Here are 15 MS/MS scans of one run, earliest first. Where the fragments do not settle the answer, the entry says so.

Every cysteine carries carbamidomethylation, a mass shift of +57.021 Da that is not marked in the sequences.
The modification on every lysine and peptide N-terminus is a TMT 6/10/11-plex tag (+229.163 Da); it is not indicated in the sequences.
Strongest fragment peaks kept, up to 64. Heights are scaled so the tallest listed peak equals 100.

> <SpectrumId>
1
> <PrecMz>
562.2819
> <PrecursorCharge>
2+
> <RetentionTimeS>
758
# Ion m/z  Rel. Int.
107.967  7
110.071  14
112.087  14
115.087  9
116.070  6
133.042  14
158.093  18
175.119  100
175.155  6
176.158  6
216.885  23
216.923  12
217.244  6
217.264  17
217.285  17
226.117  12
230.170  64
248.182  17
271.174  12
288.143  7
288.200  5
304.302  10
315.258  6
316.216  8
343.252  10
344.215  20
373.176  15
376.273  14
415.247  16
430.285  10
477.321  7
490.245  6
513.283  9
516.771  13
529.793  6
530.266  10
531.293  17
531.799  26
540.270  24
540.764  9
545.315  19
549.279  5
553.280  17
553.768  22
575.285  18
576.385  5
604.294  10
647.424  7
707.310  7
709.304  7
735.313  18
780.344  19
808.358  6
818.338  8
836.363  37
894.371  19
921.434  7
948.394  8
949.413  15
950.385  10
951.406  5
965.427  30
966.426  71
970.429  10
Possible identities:
1. NACCTLR	98%
PTMs: only the fixed ones | Calculated mass: 1122.5477 Da | Error: +1.4 ppm | Order not shown by the fragments: none
Peak annotations:
175.119 y1
288.200 y2
549.279 y4
709.304 y5
780.344 y6
344.215 b1
415.247 b2
575.285 b3
735.313 b4
836.363 b5
158.093 y1-17
271.174 y2-17
818.338 b5-18
316.216 a1
808.358 a5
553.280 parent-18^2
553.768 parent-17^2
112.087 immonium R-17
133.042 immonium C(cam)
230.170 tag ion

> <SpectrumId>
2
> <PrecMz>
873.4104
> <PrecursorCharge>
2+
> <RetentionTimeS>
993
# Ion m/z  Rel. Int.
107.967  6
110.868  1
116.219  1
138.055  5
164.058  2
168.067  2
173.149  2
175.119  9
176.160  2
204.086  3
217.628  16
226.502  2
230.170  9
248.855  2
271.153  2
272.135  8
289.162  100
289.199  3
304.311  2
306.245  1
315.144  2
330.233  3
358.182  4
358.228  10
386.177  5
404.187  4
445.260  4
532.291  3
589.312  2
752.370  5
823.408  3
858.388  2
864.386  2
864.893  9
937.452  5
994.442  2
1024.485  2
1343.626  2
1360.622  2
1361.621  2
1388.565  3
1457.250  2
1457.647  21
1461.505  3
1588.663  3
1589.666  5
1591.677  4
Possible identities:
1. QSSGYANSGFNN[Deamidated]NR	99%
PTMs: deamidation on N12 | Calculated mass: 1744.7968 Da | Error: +5.4 ppm | Order not shown by the fragments: G9-N11
Peak annotations:
175.119 y1
289.162 y2
404.187 y3
994.442 y9
1388.565 y13
358.228 b1
445.260 b2
532.291 b3
589.312 b4
752.370 b5
823.408 b6
937.452 b7
1024.485 b8
1457.647 b12
272.135 y2-17
386.177 y3-18
330.233 a1
864.386 parent-18^2
864.893 parent-17^2
230.170 tag ion

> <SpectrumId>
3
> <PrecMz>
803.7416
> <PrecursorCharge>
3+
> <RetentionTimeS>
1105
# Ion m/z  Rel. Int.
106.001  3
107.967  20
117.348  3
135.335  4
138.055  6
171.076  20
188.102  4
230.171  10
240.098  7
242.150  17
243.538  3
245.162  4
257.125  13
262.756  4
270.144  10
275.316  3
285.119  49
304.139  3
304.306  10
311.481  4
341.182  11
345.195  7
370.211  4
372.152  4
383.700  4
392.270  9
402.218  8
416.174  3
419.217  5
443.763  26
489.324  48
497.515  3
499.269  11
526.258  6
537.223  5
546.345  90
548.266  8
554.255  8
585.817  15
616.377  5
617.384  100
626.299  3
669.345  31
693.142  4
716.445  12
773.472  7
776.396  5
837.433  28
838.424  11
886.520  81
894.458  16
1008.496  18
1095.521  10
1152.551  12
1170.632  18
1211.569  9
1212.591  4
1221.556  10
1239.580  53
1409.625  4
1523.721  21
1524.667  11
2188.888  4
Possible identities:
1. DGPP[Oxidation]GPAGNSGSP[Oxidation]GNP[Oxidation]GVAGP[Oxidation]K	75%
Peak annotations:
489.324 y2
245.162 y2^2
546.345 y3
617.384 y4
716.445 y5
773.472 y6
886.520 y7
443.763 y7^2
1170.632 y10
585.817 y10^2
345.195 b1
402.218 b2
499.269 b3
669.345 b5
837.433 b7
894.458 b8
1008.496 b9
1095.521 b10
1152.551 b11
1239.580 b12
1221.556 b12-18
171.076 internal P[Oxidation]G
270.144 internal P[Oxidation]GV
285.119 internal P[Oxidation]GN
341.182 internal P[Oxidation]GVA
372.152 internal SP[Oxidation]GN
554.255 internal P[Oxidation]GNP[Oxidation]GV
230.171 tag ion

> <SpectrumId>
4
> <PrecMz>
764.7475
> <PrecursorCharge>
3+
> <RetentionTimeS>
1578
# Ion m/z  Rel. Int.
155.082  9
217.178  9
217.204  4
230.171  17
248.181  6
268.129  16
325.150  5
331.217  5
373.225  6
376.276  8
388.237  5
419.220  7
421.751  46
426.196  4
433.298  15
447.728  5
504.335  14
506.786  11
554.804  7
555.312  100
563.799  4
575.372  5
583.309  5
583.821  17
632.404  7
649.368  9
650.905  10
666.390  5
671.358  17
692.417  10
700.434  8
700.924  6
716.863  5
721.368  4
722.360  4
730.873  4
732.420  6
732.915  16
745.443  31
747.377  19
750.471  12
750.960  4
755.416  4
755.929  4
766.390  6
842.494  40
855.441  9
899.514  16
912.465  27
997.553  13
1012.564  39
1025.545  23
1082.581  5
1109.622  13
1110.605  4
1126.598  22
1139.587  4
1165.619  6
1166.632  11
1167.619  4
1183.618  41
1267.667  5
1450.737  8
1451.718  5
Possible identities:
1. TGP[Oxidation]P[Oxidation]GPSGITGPP[Oxidation]GPP[Oxidation]GAAGK	70%
Peak annotations:
376.276 y1
433.298 y2
504.335 y3
575.372 y4
745.443 y6
373.225 y6^2
842.494 y7
421.751 y7^2
899.514 y8
1012.564 y9
506.786 y9^2
1109.622 y10
555.312 y10^2
1166.632 y11
583.821 y11^2
331.217 b1
388.237 b2
671.358 b5
855.441 b7
912.465 b8
1025.545 b9
1126.598 b10
1183.618 b11
1450.737 b14
1165.619 b11-18
997.553 a9
155.082 internal GP
268.129 internal P[Oxidation]GP
325.150 internal GPP[Oxidation]G
230.171 tag ion

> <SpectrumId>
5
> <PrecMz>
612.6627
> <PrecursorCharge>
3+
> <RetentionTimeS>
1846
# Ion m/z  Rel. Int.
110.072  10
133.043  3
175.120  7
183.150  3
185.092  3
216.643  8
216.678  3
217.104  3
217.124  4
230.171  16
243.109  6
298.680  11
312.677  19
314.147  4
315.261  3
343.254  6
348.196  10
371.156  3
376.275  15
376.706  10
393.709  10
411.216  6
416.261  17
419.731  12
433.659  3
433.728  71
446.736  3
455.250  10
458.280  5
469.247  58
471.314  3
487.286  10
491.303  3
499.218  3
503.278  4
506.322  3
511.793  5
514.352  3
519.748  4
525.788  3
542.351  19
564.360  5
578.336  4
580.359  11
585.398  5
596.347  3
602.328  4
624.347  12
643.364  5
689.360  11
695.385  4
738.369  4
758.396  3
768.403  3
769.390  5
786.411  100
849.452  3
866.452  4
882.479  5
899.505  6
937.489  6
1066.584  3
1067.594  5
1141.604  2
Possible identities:
1. WAHAGNAIPSADQIR	99%
PTMs: only the fixed ones | Calculated mass: 1834.9641 Da | Error: +1.2 ppm | Order not shown by the fragments: W1-A2, A11-D12, Q13-I14
Peak annotations:
175.120 y1
416.261 y3
602.328 y5
689.360 y6
786.411 y7
393.709 y7^2
899.505 y8
1141.604 y11
487.286 b2
624.347 b3
312.677 b3^2
695.385 b4
348.196 b4^2
376.706 b5^2
866.452 b6
433.728 b6^2
937.489 b7
469.247 b7^2
525.788 b8^2
768.403 y7-18
769.390 y7-17
596.347 a3
185.092 internal PS
243.109 internal AGN
314.147 internal AGNA
371.156 internal PSAD
499.218 internal PSADQ
110.072 immonium H
230.171 tag ion

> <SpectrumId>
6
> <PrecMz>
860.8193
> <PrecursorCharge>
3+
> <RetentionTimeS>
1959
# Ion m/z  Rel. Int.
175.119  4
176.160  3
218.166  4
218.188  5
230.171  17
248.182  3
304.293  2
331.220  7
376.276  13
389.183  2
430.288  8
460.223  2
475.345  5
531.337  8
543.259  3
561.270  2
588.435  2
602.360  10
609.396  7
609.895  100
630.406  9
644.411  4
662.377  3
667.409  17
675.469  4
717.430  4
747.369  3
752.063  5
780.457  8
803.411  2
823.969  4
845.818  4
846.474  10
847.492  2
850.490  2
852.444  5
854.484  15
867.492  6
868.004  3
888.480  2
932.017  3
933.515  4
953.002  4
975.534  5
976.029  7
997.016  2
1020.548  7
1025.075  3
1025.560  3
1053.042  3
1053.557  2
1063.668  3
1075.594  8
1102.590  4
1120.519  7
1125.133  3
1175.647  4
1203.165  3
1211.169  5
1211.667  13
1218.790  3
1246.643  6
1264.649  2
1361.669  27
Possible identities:
1. TVTVSESSPEN[Deamidated]GKESIVK picked at isotope +1	90%
PTMs: deamidation on N11 | Calculated mass: 2578.4310 Da | Order not shown by the fragments: P9-E10, G12-K13
Peak annotations:
376.276 y1
475.345 y2
588.435 y3
675.469 y4
1218.790 y7
609.895 y7^2
667.409 y8^2
780.457 y10^2
823.969 y11^2
867.492 y12^2
932.017 y13^2
975.534 y14^2
1025.075 y15^2
1075.594 y16^2
1125.133 y17^2
331.220 b1
430.288 b2
531.337 b3
630.406 b4
717.430 b5
846.474 b6
933.515 b7
1020.548 b8
1246.643 b10
1361.669 b11
888.480 b13^2
953.002 b14^2
1053.042 b16^2
1102.590 b17^2
854.484 parent-18^3
230.171 tag ion
976.029 y14^2 13C

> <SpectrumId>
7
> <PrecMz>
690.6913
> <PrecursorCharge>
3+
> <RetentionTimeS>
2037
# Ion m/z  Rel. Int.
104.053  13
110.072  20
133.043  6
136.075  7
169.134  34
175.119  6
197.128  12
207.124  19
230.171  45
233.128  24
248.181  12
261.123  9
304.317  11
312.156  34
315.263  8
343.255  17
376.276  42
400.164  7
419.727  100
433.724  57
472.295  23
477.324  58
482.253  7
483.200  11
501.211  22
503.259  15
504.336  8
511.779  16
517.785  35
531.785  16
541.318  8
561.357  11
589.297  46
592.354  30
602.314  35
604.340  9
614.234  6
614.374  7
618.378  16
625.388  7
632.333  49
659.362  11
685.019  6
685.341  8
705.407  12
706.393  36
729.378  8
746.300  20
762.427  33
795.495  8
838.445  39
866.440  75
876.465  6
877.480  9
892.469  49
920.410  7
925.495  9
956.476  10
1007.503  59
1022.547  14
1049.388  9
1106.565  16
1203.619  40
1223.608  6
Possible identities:
1. IECPHPVDWNDTK picked at isotope +1	99%
PTMs: only the fixed ones | Calculated mass: 2068.0454 Da | Order not shown by the fragments: none
Peak annotations:
376.276 y1
477.324 y2
592.354 y3
706.393 y4
892.469 y5
1007.503 y6
1106.565 y7
1203.619 y8
602.314 y8^2
343.255 b1
472.295 b2
632.333 b3
729.378 b4
866.440 b5
433.724 b5^2
482.253 b6^2
531.785 b7^2
589.297 b8^2
315.263 a1
604.340 a3
838.445 a5
169.134 internal PV-28
197.128 internal PV
312.156 internal PVD
110.072 immonium H
133.043 immonium C(cam)
230.171 tag ion

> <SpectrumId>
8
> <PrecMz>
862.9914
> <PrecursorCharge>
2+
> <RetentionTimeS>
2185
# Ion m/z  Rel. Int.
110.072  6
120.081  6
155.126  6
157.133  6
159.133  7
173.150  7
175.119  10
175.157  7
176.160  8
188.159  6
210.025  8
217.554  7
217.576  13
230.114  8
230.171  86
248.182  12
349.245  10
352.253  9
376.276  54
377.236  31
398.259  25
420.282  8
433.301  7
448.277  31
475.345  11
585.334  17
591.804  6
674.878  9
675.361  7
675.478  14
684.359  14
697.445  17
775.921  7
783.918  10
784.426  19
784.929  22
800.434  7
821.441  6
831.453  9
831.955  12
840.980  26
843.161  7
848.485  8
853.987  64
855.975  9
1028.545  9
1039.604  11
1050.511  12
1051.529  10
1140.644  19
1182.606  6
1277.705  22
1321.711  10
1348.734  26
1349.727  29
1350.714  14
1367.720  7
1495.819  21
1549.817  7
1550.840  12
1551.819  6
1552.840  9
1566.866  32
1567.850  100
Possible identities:
1. FAHTNVESLVK plus a sodium ion in place of a proton (+21.982 Da), site not determined	90%
Peak annotations:
376.276 y1
475.345 y2
1039.604 y7
1140.644 y8
1277.705 y9
1348.734 y10
674.878 y10^2
377.236 b1
448.277 b2
585.334 b3
800.434 b5
1050.511 b7
1349.727 b10
675.361 b10^2
349.245 a1
420.282 a2
1321.711 a10
853.987 parent-18^2
110.072 immonium H
120.081 immonium F
230.171 tag ion

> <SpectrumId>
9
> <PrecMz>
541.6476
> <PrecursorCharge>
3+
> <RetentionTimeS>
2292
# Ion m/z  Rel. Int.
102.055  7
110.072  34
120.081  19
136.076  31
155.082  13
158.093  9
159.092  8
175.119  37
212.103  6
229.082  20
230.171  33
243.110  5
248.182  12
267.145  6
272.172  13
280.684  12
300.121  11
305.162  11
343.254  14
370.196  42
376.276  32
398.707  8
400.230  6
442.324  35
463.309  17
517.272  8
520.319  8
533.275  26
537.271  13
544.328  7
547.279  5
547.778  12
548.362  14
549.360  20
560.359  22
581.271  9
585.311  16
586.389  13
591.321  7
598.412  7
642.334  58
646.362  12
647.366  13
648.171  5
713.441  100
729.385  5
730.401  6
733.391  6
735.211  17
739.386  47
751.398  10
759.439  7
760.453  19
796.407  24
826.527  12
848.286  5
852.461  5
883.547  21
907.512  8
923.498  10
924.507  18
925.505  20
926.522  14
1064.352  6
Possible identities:
1. LVVGDLGPGGQQPR picked at isotope +1	99%
PTMs: only the fixed ones | Calculated mass: 1620.9150 Da | Order not shown by the fragments: V3-G4, G10-Q11
Peak annotations:
175.119 y1
272.172 y2
400.230 y3
585.311 y5
642.334 y6
739.386 y7
370.196 y7^2
796.407 y8
398.707 y8^2
343.254 b1
442.324 b2
598.412 b4
713.441 b5
826.527 b6
883.547 b7
158.093 y1-17
155.082 internal GP
212.103 internal GPG
243.110 internal GGQ
230.171 tag ion

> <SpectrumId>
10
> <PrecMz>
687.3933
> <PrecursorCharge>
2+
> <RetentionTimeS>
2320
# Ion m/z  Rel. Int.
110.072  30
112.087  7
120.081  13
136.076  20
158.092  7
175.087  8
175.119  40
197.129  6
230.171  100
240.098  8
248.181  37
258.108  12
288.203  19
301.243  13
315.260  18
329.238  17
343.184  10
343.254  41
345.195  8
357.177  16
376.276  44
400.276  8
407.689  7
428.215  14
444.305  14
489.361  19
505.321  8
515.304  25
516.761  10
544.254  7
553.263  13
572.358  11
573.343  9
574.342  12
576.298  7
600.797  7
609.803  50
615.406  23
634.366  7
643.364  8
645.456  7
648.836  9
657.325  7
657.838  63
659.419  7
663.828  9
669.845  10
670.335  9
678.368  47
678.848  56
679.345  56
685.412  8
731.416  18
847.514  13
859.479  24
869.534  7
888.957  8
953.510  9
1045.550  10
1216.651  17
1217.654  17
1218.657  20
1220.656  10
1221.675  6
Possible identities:
1. VADIGLAAW[Oxidation]GR	40%
Peak annotations:
175.119 y1
576.298 y5
345.195 y6^2
859.479 y8
1045.550 y10
329.238 b1
400.276 b2
515.304 b3
685.412 b5
869.534 b7
158.092 y1-17
301.243 a1
112.087 immonium R-17
230.171 tag ion

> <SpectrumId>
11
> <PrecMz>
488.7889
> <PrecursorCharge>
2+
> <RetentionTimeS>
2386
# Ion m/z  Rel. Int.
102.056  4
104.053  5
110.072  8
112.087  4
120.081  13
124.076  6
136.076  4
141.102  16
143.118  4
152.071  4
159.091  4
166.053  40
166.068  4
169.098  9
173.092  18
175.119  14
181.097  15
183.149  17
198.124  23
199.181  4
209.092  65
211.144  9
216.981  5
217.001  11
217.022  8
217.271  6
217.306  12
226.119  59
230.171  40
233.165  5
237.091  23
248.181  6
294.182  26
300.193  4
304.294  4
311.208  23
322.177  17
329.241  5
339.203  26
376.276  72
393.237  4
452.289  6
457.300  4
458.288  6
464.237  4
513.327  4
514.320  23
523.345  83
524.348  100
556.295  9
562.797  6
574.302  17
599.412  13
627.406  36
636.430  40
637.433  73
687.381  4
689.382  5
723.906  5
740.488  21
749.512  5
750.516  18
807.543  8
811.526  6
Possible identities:
1. VQGILAM[Oxidation]	80%
Peak annotations:
166.053 y1
237.091 y2
329.241 b1
457.300 b2
514.320 b3
627.406 b4
740.488 b5
811.526 b6
102.056 y1-64
173.092 y2-64
599.412 a4
104.053 immonium M
230.171 tag ion

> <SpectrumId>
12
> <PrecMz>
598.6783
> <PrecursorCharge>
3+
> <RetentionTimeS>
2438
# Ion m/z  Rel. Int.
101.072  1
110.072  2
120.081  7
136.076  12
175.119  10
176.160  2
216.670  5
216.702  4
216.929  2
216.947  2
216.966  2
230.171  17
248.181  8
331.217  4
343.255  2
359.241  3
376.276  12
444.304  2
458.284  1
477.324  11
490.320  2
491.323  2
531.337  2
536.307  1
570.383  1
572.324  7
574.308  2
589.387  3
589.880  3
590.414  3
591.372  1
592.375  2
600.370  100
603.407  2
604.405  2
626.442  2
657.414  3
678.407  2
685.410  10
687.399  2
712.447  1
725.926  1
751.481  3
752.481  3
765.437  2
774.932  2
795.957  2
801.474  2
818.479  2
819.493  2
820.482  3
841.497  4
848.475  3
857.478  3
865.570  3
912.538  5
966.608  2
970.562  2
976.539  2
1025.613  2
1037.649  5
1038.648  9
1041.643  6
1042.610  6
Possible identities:
1. LN[Deamidated]NIYQNNLTK	95%
2. LNN[Deamidated]IYQNNLTK	5%
The fragments leave the site open.
PTMs: deamidation on N2 | Calculated mass: 1793.0089 Da | Error: +2.3 ppm | Order not shown by the fragments: none
Peak annotations (best match):
376.276 y1
477.324 y2
590.414 y3
343.255 b1
458.284 b2
572.324 b3
685.410 b4
848.475 b5
976.539 b6
801.474 y5-17
657.414 a4
820.482 a5
101.072 immonium Q
136.076 immonium Y
230.171 tag ion

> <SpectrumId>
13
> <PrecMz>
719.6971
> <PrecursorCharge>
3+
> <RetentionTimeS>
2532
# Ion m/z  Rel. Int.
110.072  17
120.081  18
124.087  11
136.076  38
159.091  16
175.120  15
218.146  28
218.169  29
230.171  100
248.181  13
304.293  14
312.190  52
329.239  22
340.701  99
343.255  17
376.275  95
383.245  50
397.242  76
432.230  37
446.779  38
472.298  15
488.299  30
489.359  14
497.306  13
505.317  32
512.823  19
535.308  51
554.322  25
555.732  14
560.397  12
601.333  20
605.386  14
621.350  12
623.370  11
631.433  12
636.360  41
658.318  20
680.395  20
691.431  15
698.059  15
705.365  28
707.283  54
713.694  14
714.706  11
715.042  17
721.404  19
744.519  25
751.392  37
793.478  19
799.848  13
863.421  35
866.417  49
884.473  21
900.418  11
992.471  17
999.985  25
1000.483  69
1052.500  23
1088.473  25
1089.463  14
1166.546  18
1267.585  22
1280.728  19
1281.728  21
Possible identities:
1. SDGGYTYDTSDLAAIK, carrying a sodium ion in place of a proton (+21.982 Da) at an undetermined site	40%
Peak annotations:
376.275 y1
489.359 y2
560.397 y3
631.433 y4
744.519 y5
535.308 y8^2
863.421 y14^2
432.230 b2
1088.473 b8
713.694 parent-18^3
136.076 immonium Y
230.171 tag ion

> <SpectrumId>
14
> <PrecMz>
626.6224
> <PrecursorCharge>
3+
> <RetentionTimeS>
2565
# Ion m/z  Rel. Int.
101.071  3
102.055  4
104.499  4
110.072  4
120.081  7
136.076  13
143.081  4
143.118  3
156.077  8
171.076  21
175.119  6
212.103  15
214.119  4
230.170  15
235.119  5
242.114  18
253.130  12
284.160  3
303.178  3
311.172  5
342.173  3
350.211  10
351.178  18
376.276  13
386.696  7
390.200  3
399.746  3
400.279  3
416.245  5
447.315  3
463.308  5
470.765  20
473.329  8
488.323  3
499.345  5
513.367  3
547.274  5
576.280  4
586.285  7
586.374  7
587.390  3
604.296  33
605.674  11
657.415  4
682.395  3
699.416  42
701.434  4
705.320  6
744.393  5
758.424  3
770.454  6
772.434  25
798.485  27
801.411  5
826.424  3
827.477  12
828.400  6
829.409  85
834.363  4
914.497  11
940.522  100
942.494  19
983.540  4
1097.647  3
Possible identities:
1. CWEENQYLLCPH	65%
Peak annotations:
156.077 y1
253.130 y2
390.200 b1
576.280 b2
705.320 b3
834.363 b4
235.119 y2-18
101.071 immonium Q
102.055 immonium E
110.072 immonium H
136.076 immonium Y
230.170 tag ion

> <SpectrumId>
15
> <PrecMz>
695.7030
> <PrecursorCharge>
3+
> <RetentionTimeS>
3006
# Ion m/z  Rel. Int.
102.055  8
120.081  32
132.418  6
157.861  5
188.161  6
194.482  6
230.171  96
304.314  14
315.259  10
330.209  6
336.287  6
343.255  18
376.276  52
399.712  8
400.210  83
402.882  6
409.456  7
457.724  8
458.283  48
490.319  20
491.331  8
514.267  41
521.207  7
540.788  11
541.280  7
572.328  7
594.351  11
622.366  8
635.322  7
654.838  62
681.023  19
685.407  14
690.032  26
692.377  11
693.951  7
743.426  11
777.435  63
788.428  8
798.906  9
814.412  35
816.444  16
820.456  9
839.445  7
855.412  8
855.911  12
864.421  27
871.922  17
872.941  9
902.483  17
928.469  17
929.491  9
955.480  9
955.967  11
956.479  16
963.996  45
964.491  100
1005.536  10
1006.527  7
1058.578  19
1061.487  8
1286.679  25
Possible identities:
1. LDNLMLELDGTENK and a sodium ion in place of a proton (+21.982 Da), position not fixed by the fragments	90%
Peak annotations:
376.276 y1
490.319 y2
777.435 y5
457.724 y6^2
514.267 y7^2
635.322 y9^2
814.412 y12^2
871.922 y13^2
343.255 b1
458.283 b2
572.328 b3
685.407 b4
816.444 b5
1058.578 b7
315.259 a1
690.032 parent-17^3
102.055 immonium E
230.171 tag ion

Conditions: Sample species: Rattus norvegicus. Conditions of this sample: material: adenohypophysis; multiplexed conditions: negative control and GnRH (gonadorelin) treated. The digestion used trypsin. Instrument used: Q Exactive HF. Fragmentation used: HCD.